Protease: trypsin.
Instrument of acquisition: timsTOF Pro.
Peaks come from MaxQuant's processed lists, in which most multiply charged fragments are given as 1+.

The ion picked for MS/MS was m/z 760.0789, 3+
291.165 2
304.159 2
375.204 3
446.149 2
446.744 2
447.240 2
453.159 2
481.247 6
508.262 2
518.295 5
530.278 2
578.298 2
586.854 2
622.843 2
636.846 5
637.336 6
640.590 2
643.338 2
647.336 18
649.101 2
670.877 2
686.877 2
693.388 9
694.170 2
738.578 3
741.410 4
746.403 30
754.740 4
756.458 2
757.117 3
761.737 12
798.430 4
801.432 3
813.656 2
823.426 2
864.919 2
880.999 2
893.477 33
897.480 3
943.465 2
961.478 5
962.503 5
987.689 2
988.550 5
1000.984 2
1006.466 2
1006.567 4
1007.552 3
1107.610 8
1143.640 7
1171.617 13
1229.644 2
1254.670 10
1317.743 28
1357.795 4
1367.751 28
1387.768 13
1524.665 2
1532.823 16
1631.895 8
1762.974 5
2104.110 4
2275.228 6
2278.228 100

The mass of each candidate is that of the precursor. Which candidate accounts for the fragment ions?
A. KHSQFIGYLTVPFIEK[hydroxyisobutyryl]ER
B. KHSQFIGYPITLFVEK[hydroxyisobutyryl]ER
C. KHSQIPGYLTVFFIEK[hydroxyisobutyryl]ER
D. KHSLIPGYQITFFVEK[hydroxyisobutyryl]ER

Candidate B: KHSQFIGYPITLFVEK[hydroxyisobutyryl]ER. Matched b and y ion counts: 10 for A, 19 for B, 8 for C and 11 for D.

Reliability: 90%
Assigned peaks: 304.159 y2, 447.240 y6^2, 481.247 b4, 518.295 y3, 636.846 b11^2, 647.336 y4, 693.388 b12^2, 741.410 b6, 746.403 y5, 798.430 b7, 893.477 y6, 943.465 b8-18, 961.478 b8, 988.550 y7-18, 1006.567 y7, 1107.610 y8, 1143.640 a10, 1171.617 b10, 1254.670 b11-18, 1317.743 y10, 1367.751 b12-18, 1532.823 b13, 1631.895 b14, 2104.110 b17, 2278.228 p